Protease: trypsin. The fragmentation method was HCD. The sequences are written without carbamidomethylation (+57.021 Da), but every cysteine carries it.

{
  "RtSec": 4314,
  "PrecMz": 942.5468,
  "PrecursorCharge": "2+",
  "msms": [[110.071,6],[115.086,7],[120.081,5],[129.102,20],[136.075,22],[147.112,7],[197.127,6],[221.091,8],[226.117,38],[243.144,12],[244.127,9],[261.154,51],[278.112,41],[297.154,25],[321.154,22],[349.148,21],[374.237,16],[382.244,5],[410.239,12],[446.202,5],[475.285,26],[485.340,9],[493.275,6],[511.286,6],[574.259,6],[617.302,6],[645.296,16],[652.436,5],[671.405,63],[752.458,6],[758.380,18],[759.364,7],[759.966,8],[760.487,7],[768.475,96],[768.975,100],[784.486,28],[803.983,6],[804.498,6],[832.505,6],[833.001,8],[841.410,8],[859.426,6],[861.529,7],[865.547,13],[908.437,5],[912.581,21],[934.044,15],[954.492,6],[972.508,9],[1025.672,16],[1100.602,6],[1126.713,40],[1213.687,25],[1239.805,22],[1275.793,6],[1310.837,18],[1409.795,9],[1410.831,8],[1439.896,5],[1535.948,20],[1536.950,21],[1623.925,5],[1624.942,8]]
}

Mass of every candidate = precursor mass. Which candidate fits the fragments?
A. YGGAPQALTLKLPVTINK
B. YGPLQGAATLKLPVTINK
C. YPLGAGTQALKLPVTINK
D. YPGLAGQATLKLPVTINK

Result: A, YGGAPQALTLKLPVTINK.

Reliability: very strong, 99%
Assignments: y1 at 147.112 | y2 at 261.154 | y3 at 374.237 | y4 at 475.285 | y6 at 671.405 | y7 at 784.486 | y8 at 912.581 | y9 at 1025.672 | y10 at 1126.713 | y11 at 1239.805 | y12 at 1310.837 | y14 at 1535.948 | y14^2 at 768.475 | y16^2 at 832.505 | b2 at 221.091 | b3 at 278.112 | b4 at 349.148 | b5 at 446.202 | b6 at 574.259 | b7 at 645.296 | b8 at 758.380 | b9 at 859.426 | b10 at 972.508 | b11 at 1100.602 | b12 at 1213.687 | b14 at 1409.795 | b16 at 1623.925 | y1-H2O at 129.102 | y2-H2O at 243.144 | y2-NH3 at 244.127 | y14-NH3^2 at 759.966 | b9-H2O at 841.410 | b10-H2O at 954.492 | a4 at 321.154 | a7 at 617.302 | PV internal at 197.127 | PQ internal at 226.117 | APQ internal at 297.154 | PQAL internal at 410.239 | PQALT internal at 511.286 | imm Y at 136.075 | y14^2 M+1 at 768.975 | y16^2 M+1 at 833.001 | y14 M+1 at 1536.950 | b16 M+1 at 1624.942